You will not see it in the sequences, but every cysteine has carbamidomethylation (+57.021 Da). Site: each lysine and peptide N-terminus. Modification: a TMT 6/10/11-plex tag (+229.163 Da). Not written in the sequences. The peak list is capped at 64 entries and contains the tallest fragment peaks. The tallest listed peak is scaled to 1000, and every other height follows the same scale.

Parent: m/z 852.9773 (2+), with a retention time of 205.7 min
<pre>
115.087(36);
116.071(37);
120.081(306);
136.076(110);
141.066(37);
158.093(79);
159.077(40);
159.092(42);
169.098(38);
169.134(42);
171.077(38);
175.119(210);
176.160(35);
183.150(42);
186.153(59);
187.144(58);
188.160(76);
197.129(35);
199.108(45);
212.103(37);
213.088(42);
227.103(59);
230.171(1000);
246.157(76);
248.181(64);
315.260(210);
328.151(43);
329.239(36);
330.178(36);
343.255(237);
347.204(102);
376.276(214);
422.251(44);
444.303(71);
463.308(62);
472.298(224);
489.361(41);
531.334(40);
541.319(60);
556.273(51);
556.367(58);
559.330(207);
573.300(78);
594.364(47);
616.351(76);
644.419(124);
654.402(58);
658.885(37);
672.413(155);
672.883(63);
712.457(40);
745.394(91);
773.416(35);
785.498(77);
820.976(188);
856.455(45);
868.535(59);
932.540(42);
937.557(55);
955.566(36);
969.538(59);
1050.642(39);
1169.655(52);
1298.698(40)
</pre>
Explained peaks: 230.171 -> whole tag, 343.255 -> b1, 472.298 -> b2, 315.260 -> a1, 175.119 -> y1, 559.330 -> b3, 820.976 -> precursor-CH4SO++, 672.413 -> b4, 644.419 -> a4, 347.204 -> y3, 158.093 -> y1-NH3, 573.300 -> y5, 785.498 -> b5, 246.157 -> y2, 444.303 -> a2, 541.319 -> b3-H2O, 868.535 -> b6-CH4SO, 969.538 -> y9-CH4SO, 654.402 -> b4-H2O, 1169.655 -> y11-CH4SO, 556.273 -> y5-NH3, 856.455 -> y8-CH4SO, 328.151 -> internal PET, 932.540 -> b6, 531.334 -> a3, 1298.698 -> y12-CH4SO, 955.566 -> b7-CH4SO, 330.178 -> y3-NH3, 773.416 -> y7
Rank 1: IESILM(ox)SLPETAR [confident, 99%]
Formula: C71[13C]4H130N17[15N]O24S | Calculated mass: 1703.9331 Da | Bond coverage: 10 of 12 | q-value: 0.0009 | Source protein: coproporphyrinogen oxidase (CPO, R1BIJ4) | Protein positions: 341-353 | Protein's organism: Emiliania huxleyi | Observed mass: 1703.940 Da | Residues whose order the peaks leave open: S7-L8, P9-E10

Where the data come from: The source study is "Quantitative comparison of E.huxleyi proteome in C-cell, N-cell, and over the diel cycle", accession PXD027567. The origin of the sample is Emiliania huxleyi. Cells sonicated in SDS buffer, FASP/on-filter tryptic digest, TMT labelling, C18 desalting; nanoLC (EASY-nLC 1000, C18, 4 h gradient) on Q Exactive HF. Digested with trypsin. Setup: Q Exactive HF, HCD.